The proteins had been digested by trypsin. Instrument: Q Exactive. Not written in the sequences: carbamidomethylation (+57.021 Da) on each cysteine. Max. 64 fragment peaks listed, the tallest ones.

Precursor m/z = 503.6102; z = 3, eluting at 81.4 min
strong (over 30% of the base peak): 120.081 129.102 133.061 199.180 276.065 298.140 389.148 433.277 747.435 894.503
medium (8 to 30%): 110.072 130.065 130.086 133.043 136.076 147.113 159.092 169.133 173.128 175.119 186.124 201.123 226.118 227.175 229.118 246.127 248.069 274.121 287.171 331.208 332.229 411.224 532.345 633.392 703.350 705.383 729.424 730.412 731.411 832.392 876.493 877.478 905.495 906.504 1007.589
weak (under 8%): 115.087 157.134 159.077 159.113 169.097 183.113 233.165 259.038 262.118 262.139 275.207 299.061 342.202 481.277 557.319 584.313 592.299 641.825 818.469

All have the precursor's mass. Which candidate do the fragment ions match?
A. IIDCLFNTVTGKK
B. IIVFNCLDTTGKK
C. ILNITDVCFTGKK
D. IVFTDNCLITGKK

A, peptide IIDCLFNTVTGKK. Matched b and y fragment ions: 13 for A, 7 for B, 6 for C and 4 for D.

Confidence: confident, 99%
Explained peaks: 199.180 a(2), 120.081 immonium F, 276.065 internal DC, 894.503 y(8), 433.277 y(4), 129.102 y(1)-18, 389.148 internal IDC, 747.435 y(7), 186.124 internal GK, 246.127 internal CL-28, 633.392 y(6), 1007.589 y(9), 227.175 b(2), 147.113 y(1), 332.229 y(3), 532.345 y(5), 173.128 internal TV-28, 130.086 y(1)-17, 248.069 internal DC-28, 877.478 y(8)-17, 287.171 internal TGK, 201.123 internal TV, 274.121 internal CL, 876.493 y(8)-18, 729.424 y(7)-18, 133.043 immonium C(cam), 229.118 internal ID, 730.412 y(7)-17, 275.207 y(2), 641.825 y(11)^2, 159.077 internal TG, 262.118 internal FN, 342.202 b(3), 584.313 y(10)^2, 183.113 internal TV-18
Probable co-eluting peptide: LAAPQPVEGWEGVR, charge 3, m/z 503.60; its peaks: 175.119 y(1), 331.208 y(3), 481.277 b(5), 703.350 y(6), 832.392 y(7)